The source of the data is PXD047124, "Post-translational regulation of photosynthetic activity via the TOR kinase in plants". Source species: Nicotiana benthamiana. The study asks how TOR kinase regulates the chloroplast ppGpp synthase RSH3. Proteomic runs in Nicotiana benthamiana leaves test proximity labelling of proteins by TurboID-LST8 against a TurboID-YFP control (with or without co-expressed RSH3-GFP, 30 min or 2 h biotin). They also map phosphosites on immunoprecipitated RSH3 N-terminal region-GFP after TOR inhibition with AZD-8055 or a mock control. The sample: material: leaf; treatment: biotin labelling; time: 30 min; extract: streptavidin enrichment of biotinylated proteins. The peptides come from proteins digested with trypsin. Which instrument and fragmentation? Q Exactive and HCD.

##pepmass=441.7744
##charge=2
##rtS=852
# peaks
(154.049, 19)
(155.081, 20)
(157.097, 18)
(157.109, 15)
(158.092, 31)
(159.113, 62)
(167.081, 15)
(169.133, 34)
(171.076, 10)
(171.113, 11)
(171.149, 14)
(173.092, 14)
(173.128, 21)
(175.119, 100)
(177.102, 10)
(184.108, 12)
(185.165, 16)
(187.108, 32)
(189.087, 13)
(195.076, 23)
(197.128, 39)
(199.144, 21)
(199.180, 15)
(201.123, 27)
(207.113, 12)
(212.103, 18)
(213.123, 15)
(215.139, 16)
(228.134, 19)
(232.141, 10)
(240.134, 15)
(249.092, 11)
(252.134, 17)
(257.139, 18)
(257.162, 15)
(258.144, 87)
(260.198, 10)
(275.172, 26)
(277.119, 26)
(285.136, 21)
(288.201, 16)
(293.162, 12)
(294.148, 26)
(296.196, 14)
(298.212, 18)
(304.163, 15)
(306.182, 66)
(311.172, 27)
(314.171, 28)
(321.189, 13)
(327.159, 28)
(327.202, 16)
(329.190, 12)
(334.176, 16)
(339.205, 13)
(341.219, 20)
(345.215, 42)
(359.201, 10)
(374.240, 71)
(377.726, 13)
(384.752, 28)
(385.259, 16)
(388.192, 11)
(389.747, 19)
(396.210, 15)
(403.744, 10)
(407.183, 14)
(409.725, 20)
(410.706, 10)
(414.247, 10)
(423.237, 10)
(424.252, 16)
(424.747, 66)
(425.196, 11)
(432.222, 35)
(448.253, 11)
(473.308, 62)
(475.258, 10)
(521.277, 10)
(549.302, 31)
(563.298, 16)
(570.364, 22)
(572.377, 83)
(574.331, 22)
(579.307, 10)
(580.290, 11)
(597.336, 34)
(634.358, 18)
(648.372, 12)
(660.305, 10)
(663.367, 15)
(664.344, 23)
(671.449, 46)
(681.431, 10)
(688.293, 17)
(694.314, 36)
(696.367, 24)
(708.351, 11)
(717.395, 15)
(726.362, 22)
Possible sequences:
1. NPVVVVQK | confident, 99%
Modified residues: none
Molecular formula: C40H71N11O11
Calculated mass: 881.5335 Da
Precursor mass error: +0.9 ppm
Matched intensity: 26%
Assignments: 184.108 [a2], 195.076 [b2-NH3], 212.103 [b2], 257.162 [y2-H2O], 258.144 [y2-NH3], 275.172 [y2], 293.162 [b3-H2O], 294.148 [b3-NH3], 296.196 [int. PVV], 298.212 [int. VVV], 311.172 [b3], 327.202 [int. VVQ], 374.240 [y3], 384.752 [y7 2+], 473.308 [y4], 572.377 [y5], 671.449 [y6]